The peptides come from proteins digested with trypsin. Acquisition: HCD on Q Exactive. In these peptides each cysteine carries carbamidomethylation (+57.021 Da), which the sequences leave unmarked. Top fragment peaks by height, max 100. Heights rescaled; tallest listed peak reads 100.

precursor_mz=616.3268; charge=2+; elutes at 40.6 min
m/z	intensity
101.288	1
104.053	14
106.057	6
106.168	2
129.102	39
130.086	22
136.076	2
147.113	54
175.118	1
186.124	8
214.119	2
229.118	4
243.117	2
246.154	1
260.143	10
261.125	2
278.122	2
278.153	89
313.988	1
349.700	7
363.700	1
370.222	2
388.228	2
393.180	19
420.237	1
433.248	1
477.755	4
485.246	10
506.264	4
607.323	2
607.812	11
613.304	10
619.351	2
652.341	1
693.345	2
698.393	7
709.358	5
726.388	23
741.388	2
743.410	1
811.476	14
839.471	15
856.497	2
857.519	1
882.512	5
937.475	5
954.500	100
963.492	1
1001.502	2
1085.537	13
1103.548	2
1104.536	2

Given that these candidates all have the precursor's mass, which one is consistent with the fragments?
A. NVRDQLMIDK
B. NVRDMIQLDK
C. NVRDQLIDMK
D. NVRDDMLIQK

C. Ion matches (b and y): 10 for A, 5 for B, 16 for C and 5 for D.

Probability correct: 0.99
Matched peaks: 147.113 y(1) | 278.153 y(2) | 393.180 y(3) | 506.264 y(4) | 619.351 y(5) | 214.119 b(2) | 370.222 b(3) | 485.246 b(4) | 613.304 b(5) | 726.388 b(6) | 363.700 b(6)(2+) | 839.471 b(7) | 420.237 b(7)(2+) | 954.500 b(8) | 477.755 b(8)(2+) | 1085.537 b(9) | 129.102 y(1)-18 | 130.086 y(1)-17 | 260.143 y(2)-18 | 261.125 y(2)-17 | 1001.502 y(8)-17 | 709.358 b(6)-17 | 937.475 b(8)-17 | 186.124 a(2) | 698.393 a(6) | 811.476 a(7) | 607.323 precursor-18(2+) | 607.812 precursor-17(2+) | 229.118 internal ID | 104.053 immonium M